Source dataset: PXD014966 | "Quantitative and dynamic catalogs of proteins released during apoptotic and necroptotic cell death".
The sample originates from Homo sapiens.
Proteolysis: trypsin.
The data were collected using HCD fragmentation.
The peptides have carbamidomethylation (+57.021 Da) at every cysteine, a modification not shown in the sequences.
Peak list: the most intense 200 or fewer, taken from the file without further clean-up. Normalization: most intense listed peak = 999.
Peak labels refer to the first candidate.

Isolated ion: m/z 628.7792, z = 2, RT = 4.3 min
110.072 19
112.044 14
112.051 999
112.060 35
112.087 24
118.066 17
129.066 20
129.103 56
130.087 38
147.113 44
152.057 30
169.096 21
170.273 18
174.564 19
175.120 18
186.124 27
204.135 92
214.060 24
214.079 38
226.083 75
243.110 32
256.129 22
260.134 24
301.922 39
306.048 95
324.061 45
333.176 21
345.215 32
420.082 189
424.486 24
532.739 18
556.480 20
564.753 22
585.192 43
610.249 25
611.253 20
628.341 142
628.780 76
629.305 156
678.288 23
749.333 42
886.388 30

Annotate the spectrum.
imm(H) (110.07), b2+ (129.07), y1-H2O+ (129.10), y1-NH3+ (130.09), y1+ (147.11), y2-H2O+ (186.12), y2+ (204.14), b3-NH3+ (226.08), b3+ (243.11), y3+ (333.18), y10++ (564.75), p++ (628.78), y6+ (678.29), y7+ (749.33), y8+ (886.39)

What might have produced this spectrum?
- GANQHATDEEGK | 0.99

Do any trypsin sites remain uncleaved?
Missed cleavages: none.

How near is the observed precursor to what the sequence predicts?
Theoretical m/z = 628.7787, thus error = +0.7 ppm.

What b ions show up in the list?
b2 and b3.